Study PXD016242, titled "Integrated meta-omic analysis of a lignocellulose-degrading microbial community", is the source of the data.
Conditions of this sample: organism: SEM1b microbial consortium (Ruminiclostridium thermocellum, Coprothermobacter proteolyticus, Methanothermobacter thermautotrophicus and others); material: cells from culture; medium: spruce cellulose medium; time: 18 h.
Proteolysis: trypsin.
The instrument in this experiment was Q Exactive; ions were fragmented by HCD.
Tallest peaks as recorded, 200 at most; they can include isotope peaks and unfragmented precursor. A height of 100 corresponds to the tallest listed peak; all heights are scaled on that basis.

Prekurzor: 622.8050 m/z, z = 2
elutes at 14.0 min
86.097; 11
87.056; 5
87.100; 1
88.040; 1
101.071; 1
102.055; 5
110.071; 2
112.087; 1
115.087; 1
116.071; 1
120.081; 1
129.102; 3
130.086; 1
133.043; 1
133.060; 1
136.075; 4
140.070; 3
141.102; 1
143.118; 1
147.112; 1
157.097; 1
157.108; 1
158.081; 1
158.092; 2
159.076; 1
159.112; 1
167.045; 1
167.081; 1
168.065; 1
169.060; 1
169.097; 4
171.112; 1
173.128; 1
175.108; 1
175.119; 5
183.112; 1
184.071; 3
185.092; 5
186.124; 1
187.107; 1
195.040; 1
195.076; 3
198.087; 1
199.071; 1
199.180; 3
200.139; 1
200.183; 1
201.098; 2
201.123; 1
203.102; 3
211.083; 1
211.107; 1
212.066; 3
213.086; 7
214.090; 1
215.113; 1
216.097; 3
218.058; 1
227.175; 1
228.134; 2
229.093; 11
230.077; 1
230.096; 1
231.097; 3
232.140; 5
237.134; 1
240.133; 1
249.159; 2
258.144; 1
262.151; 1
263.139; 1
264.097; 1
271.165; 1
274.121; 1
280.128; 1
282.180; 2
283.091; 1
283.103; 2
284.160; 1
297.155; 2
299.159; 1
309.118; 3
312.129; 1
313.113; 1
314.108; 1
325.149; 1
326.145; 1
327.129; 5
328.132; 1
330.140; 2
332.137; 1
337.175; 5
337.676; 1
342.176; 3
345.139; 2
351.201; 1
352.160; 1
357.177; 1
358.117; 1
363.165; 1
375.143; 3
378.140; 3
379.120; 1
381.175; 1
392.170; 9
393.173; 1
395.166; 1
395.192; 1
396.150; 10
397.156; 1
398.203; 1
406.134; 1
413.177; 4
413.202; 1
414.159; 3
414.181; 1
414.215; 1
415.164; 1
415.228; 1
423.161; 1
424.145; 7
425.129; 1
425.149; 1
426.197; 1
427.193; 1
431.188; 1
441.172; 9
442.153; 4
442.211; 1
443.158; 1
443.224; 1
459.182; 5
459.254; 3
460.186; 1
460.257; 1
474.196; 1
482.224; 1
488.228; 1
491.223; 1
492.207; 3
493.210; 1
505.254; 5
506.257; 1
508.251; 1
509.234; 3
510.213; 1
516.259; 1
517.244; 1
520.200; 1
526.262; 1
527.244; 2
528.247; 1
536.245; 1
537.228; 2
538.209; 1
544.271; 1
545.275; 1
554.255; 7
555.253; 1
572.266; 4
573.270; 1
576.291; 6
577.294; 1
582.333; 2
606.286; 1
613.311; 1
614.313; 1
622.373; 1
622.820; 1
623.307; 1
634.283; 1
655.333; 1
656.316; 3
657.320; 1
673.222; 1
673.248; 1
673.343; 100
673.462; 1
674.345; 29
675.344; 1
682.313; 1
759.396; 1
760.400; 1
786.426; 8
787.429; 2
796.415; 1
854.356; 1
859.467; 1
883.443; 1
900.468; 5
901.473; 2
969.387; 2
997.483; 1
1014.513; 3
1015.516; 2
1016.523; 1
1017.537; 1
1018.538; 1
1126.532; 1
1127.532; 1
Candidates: {"ETNNLPAIC[Carbamidomethyl]GR": "99%"}
Modified residues: carbamidomethylation on C9
Share of listed intensity explained: 67%
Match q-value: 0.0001
Residues the ladder does not order: E1-T2
Annotation: 86.097 (imm. L/I), 87.056 (imm. N), 87.100 (imm. L/I isotope), 102.055 (a1), 112.087 (imm. R-NH3), 133.043 (imm. C(cam)), 141.102 (internal PA-CO), 157.108 (y1-H2O), 158.092 (y1-NH3), 169.097 (internal PA), 175.119 (y1), 198.087 (internal TN-H2O), 200.139 (internal NL-CO), 201.098 (internal NN-CO), 203.102 (a2), 213.086 (b2-H2O), 214.090 (b2-H2O isotope), 215.113 (y2-NH3), 216.097 (internal TN), 218.058 (internal C[Carbamidomethyl]G), 228.134 (internal NL), 229.093 (internal NN), 230.096 (internal NN isotope), 231.097 (b2), 232.140 (y2), 274.121 (internal IC[Carbamidomethyl]), 282.180 (internal LPA), 312.129 (internal TNN-H2O), 327.129 (b3-H2O), 328.132 (b3-H2O isotope), 330.140 (internal TNN), 337.175 (y6^2), 337.676 (y6^2 isotope), 342.176 (internal NNL), 345.139 (b3), 375.143 (y3-NH3), 392.170 (y3), 393.173 (y3 isotope), 431.188 (a4), 441.172 (b4-H2O), 442.153 (b4-NH3), 442.211 (internal PAIC[Carbamidomethyl]), 443.158 (b4-NH3 isotope), 443.224 (internal TNNL), 459.182 (b4), 460.186 (b4 isotope), 488.228 (y4-NH3), 505.254 (y4), 506.257 (y4 isotope), 544.271 (a5), 545.275 (a5 isotope), 554.255 (b5-H2O), 572.266 (b5), 573.270 (b5 isotope), 576.291 (y5), 577.294 (y5 isotope), 656.316 (y6-NH3), 657.320 (y6-NH3 isotope), 673.343 (y6), 674.345 (y6 isotope), 675.344 (y6 2nd isotope), 786.426 (y7), 787.429 (y7 isotope), 883.443 (y8-NH3), 900.468 (y8), 901.473 (y8 isotope), 997.483 (y9-NH3), 1014.513 (y9), 1015.516 (y9 isotope), 1016.523 (y9 2nd isotope)